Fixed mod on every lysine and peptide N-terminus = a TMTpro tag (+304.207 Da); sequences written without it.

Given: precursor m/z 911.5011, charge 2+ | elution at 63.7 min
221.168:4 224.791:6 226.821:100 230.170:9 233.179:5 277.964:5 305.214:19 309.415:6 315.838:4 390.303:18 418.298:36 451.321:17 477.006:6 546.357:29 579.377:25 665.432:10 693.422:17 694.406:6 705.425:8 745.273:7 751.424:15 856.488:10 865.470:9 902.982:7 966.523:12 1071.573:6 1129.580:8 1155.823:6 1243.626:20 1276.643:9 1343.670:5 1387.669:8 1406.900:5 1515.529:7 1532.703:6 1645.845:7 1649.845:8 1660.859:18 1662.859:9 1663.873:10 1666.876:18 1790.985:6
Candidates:
#1 IQFYTNGDQK - secure, 99%
Mods: only the fixed ones; Formula: C70[13C]14H130N16[15N]4O24; Theoretical neutral mass: 1820.9918 Da; Error: -2.3 ppm; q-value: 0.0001; Protein: Uncharacterized protein (Bd3604, Q6MHE5); Location: 62-71; Protein's organism: Bdellovibrio bacteriovorus
Peak identities: 451.321 [y1], 579.377 [y2], 694.406 [y3], 751.424 [y4], 865.470 [y5], 966.523 [y6], 1129.580 [y7], 1276.643 [y8], 418.298 [b1], 546.357 [b2], 693.422 [b3], 856.488 [b4], 1071.573 [b6], 1243.626 [b8], 1387.669 [y9-NH3], 390.303 [a1], 665.432 [a3], 902.982 [p-NH3 2+], 305.214 [tag ion]

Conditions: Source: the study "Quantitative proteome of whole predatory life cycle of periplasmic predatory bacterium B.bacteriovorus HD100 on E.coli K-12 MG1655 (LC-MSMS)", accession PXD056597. The sample analysed here came from Bdellovibrio bacteriovorus HD100. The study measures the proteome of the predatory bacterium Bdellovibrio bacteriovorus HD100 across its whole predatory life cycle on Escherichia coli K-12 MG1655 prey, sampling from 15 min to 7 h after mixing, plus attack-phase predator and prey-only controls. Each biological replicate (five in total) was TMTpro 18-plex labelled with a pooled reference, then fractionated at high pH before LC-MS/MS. Sample details: strain: HD100 and K-12 MG1655; material: cell pellet; genotype: wild type; medium: Ca/HEPES buffer. Protein digestion was performed with trypsin. Spectrometer: Orbitrap Fusion Lumos.